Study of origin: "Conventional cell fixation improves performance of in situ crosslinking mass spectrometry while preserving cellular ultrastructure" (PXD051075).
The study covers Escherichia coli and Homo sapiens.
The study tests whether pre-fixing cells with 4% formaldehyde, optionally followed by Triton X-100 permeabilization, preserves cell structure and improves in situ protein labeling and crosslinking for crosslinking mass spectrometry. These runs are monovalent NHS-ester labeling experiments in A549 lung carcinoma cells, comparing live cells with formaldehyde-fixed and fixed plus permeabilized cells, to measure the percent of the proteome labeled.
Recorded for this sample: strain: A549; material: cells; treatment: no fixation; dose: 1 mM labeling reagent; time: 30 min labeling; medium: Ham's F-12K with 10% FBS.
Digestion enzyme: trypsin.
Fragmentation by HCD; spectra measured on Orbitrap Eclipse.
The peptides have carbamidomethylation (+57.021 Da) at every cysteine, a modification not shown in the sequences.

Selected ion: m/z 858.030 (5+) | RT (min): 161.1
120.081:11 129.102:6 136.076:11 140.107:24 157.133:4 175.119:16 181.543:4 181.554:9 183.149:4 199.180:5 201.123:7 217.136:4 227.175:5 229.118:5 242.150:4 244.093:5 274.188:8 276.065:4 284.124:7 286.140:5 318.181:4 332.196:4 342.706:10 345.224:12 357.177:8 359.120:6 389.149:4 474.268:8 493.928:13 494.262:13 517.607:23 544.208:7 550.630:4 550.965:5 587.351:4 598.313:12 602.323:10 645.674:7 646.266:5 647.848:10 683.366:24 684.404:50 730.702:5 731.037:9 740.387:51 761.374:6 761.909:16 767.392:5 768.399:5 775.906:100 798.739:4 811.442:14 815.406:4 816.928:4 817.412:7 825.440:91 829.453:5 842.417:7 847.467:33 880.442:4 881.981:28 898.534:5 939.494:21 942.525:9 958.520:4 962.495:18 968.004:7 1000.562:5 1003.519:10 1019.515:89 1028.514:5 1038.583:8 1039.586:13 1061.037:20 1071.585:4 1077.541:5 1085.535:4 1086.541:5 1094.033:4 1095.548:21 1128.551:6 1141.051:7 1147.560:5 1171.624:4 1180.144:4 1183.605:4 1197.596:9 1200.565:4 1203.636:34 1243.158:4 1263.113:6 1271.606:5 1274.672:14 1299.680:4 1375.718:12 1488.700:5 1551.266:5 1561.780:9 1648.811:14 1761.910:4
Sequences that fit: {"KPRPTRAEGSDVANAVLDGADCIMLSGETAK(+56.03)GDYPLEAVR": 0.90}
Formula: C181H297N53O63S2
Monoisotopic mass: 4285.1107 Da
Bond coverage: 28 of 39
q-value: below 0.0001
From protein: Pyruvate kinase PKM (PKM, P14618)
Organism: Homo sapiens
Measured neutral mass: 4285.114 Da
Labelled peaks:
- 136.08: Imm-Y
- 175.12: y1
- 201.12: int. LS
- 229.12: int. LD
- 242.15: int. K(+56.03)G
- 244.09: int. DGA
- 274.19: y2
- 276.07: int. DC
- 286.14: int. DVA
- 342.71: y6(2+)
- 345.22: y3
- 357.18: int. K(+56.03)GD
- 359.12: int. DGAD
- 389.15: int. DCI
- 474.27: y4
- 493.93: b14(3+)
- 494.26: b14(3+)+i
- 517.61: b15(3+)
- 550.63: b16(3+)
- 550.97: b16(3+)+i
- 587.35: y5
- 598.31: b11(2+)
- 602.32: y10(2+)
- 645.67: b19(3+)
- 647.85: b12(2+)
- 683.37: b13(2+)
- 684.40: y6
- 740.39: b14(2+)
- 767.39: b15-NH3(2+)
- 775.91: b15(2+)
- 798.74: b23(3+)
- 816.93: b16-NH3(2+)
- 825.44: b16(2+)
- 829.45: y7-H2O
- 842.42: b24(3+)
- 847.47: y7
- 881.98: b17(2+)
- 939.49: b18(2+)
- 962.50: y8
- 968.00: b19(2+)
- 1003.52: b20(2+)
- 1019.52: y9
- 1061.04: b21(2+)
- 1141.05: b22(2+)
- 1197.60: b23(2+)
- 1203.64: y10
- 1263.11: b24(2+)
- 1274.67: y11
- 1375.72: y12
- 1561.78: y14
- 1648.81: y15
- 1761.91: y16